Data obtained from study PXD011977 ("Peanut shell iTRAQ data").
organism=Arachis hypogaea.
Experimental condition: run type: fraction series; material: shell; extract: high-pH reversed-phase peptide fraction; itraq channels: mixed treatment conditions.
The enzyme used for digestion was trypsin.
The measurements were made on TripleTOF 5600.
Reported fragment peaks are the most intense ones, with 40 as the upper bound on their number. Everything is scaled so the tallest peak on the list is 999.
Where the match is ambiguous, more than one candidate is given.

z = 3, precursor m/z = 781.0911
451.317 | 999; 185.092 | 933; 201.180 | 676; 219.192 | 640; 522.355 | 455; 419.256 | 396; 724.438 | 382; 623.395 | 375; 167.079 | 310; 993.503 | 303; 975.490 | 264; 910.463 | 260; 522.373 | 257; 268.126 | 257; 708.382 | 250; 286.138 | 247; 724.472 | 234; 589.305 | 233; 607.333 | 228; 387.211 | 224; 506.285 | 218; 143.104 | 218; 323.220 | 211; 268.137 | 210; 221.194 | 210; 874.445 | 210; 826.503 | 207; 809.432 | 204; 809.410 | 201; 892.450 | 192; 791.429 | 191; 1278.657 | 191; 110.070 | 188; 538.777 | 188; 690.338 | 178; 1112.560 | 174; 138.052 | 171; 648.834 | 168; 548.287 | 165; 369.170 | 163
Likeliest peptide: (+304.21)-NSTTTTTTTTTTTTTAK(+304.21) (near certain, 99%)
Modified residues: an iTRAQ 8-plex tag on the N-terminus and an iTRAQ 8-plex tag on K17
Monoisotopic mass: 2340.2481 Da
Mass error: +1.4 ppm
Cleavages seen: 11 of 16
Observed mass: 2340.251 Da
Residues the ladder does not order: none
Peak annotations:
451.317 | 999 "y1"; 185.092 | 933 "none"; 201.180 | 676 "none"; 219.192 | 640 "none"; 522.355 | 455 "y2"; 419.256 | 396 "b1"; 724.438 | 382 "y4"; 623.395 | 375 "y3"; 167.079 | 310 "none"; 993.503 | 303 "b7-H2O"; 975.490 | 264 "none"; 910.463 | 260 "b6"; 522.373 | 257 "none"; 268.126 | 257 "none"; 708.382 | 250 "b4"; 286.138 | 247 "none"; 724.472 | 234 "none"; 589.305 | 233 "none"; 607.333 | 228 "b3"; 387.211 | 224 "none"; 506.285 | 218 "b2"; 143.104 | 218 "none"; 323.220 | 211 "none"; 268.137 | 210 "none"; 221.194 | 210 "none"; 874.445 | 210 "none"; 826.503 | 207 "none"; 809.432 | 204 "b5"; 809.410 | 201 "none"; 892.450 | 192 "b6-H2O"; 791.429 | 191 "b5-H2O"; 1278.657 | 191 "none"; 110.070 | 188 "none"; 538.777 | 188 "none"; 690.338 | 178 "none"; 1112.560 | 174 "b8"; 138.052 | 171 "none"; 648.834 | 168 "none"; 548.287 | 165 "none"; 369.170 | 163 "none"